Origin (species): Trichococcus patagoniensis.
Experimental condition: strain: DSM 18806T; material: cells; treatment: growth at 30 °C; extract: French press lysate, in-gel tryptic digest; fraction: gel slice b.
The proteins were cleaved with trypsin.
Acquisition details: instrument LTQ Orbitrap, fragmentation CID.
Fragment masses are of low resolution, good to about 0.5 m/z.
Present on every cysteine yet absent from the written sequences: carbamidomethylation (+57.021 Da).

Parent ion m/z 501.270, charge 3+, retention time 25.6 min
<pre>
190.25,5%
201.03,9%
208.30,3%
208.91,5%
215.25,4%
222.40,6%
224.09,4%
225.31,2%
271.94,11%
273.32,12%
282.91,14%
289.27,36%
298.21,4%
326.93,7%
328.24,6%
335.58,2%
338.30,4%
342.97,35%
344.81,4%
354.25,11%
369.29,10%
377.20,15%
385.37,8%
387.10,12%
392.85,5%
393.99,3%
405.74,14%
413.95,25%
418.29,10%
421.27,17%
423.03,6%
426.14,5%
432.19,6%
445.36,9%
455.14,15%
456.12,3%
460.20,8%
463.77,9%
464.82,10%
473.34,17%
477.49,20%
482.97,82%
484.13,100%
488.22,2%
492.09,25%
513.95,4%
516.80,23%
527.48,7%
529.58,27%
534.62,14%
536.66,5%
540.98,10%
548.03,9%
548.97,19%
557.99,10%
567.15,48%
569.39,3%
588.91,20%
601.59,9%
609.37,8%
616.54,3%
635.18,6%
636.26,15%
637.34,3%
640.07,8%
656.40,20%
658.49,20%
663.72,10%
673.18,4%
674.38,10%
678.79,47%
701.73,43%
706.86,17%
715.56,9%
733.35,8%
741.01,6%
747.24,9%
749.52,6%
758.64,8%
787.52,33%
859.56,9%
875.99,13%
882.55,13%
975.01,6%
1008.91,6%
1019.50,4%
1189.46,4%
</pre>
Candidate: VSEKDGVMEIPAVK, high
Mods: none; Elemental formula: C65H112N16O22S; Matched intensity: 17%; Backbone bonds with an ion: 6 of 13; Protein match: Phosphoglucosamine mutase (glmM, A0A2T5INY0); Organism: Trichococcus patagoniensis; Measured neutral mass: 1500.788 Da
Ion assignments: 678.79 = b13 2+, 701.73 = y13 2+, 787.52 = y7, 658.49 = y12 2+, 656.40 = y6, 715.56 = b7, 385.37 = y7-H2O 2+, 527.48 = y5, 426.14 = b4-H2O, 298.21 = b3-H2O, 488.22 = b9 2+